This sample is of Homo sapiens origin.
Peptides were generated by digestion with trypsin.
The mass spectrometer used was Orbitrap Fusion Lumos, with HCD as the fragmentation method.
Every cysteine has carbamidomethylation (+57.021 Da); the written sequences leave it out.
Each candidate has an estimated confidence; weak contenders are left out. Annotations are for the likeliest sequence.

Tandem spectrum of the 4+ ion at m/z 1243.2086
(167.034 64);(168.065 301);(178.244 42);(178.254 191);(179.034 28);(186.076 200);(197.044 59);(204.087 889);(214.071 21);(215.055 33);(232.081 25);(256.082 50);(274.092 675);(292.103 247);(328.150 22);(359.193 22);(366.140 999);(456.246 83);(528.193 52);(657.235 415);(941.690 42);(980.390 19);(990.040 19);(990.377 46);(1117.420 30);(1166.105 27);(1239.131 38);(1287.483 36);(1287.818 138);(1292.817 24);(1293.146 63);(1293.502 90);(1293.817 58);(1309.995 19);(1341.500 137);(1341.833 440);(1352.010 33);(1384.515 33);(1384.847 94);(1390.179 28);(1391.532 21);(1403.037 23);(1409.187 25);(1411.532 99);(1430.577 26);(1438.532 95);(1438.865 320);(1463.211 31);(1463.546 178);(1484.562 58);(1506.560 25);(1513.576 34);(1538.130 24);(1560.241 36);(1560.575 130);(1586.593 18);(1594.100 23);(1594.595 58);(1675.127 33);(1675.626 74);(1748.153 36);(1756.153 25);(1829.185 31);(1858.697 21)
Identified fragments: [(359.193, "y3"), (456.246, "y4"), (980.390, "y8"), (1293.502, "y11"), (1430.577, "y12"), (168.065, "ox HexNAc-2H2O"), (186.076, "ox HexNAc-H2O"), (204.087, "ox HexNAc"), (274.092, "ox NeuAc-H2O"), (292.103, "ox NeuAc"), (366.140, "ox HexHexNAc"), (528.193, "ox Hex2HexNAc"), (657.235, "ox HexHexNAcNeuAc"), (990.040, "Y1+Fuc+++"), (1309.995, "Y0++"), (1411.532, "Y1++"), (1484.562, "Y1+Fuc++"), (1594.100, "Y3++"), (1675.127, "Y4++"), (1756.153, "Y5++"), (990.377, "Y1+Fuc+++ M+1"), (1594.595, "Y3++ M+1"), (1675.626, "Y4++ M+1")]
ID: HCDGN(HexNAc4Hex5Fuc1NeuAc2)VSSCGDHPSEGCFCPPDK [0.90]
Modified residues: an N-glycan of composition HexNAc4Hex5Fuc1NeuAc2 on N5; Theoretical neutral mass: 4968.7982 Da; Bonds covered: 5 of 22; Protein match: von Willebrand factor (VWF, P04275); Neutral mass: 4968.805 Da